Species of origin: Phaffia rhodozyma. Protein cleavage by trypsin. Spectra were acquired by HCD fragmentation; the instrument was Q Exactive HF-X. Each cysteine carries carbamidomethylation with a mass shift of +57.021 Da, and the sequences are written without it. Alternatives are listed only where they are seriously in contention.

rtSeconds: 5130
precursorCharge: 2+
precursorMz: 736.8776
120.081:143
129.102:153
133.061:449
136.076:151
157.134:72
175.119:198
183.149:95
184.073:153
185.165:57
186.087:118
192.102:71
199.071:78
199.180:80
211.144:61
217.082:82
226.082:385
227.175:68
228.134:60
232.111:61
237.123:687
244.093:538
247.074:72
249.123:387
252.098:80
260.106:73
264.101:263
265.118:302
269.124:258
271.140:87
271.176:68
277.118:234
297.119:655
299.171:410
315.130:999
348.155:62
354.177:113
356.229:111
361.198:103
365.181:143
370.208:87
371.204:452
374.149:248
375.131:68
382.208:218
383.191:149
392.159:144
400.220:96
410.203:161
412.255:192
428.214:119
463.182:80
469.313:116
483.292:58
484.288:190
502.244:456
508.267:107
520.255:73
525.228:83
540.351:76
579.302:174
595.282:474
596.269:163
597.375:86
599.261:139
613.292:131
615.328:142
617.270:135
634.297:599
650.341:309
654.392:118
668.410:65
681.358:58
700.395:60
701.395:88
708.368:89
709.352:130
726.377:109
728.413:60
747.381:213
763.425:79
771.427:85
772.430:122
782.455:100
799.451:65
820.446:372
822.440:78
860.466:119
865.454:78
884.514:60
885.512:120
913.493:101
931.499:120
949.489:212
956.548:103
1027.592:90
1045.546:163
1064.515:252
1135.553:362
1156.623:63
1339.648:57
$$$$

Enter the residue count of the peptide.
Length: 12 residues.

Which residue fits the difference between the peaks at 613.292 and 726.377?
With a residue mass of 113.084, leucine or isoleucine (L/I) matches the gap of 113.085.

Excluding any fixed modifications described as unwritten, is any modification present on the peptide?
Yes (a diglycine remnant of ubiquitin on K9).

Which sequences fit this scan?
ENAINALIK[GG]QMN
Estimated confidence: almost certain
Lower-ranked matches: nothing close

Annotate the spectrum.
315.130 -> b3 | 297.119 -> b3-H2O | 634.297 -> y4 | 244.093 -> b2 | 595.282 -> b6-H2O | 502.244 -> int(K[GG]QM) | 133.061 -> y1 | 299.171 -> int(NAI) | 226.082 -> b2-H2O | 264.101 -> y2 | 374.149 -> y3-H2O | 747.381 -> y5 | 412.255 -> int(INAL) | 484.288 -> int(IK[GG]Q) | 596.269 -> b6-NH3 | 1045.546 -> y8 | 410.203 -> b4-H2O | 392.159 -> y3 | 615.328 -> int(IK[GG]QM) | 617.270 -> y4-NH3 | 613.292 -> b6 | 709.352 -> b7-NH3 | 931.499 -> y7 | 860.466 -> y6 | 428.214 -> b4 | 469.313 -> int(LIK[GG]) | 726.377 -> b7 | 400.220 -> a4 | 708.368 -> b7-H2O | 370.208 -> int(AINA) | 597.375 -> int(LIK[GG]Q) | 525.228 -> b5-NH3 | 822.440 -> b8-NH3 | 540.351 -> int(ALIK[GG]) | 247.074 -> y2-NH3 | 375.131 -> y3-NH3

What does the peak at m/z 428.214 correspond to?
The annotation at m/z 428.214 is b4, which stands for the first 4 residues (ENAI), charge 1+.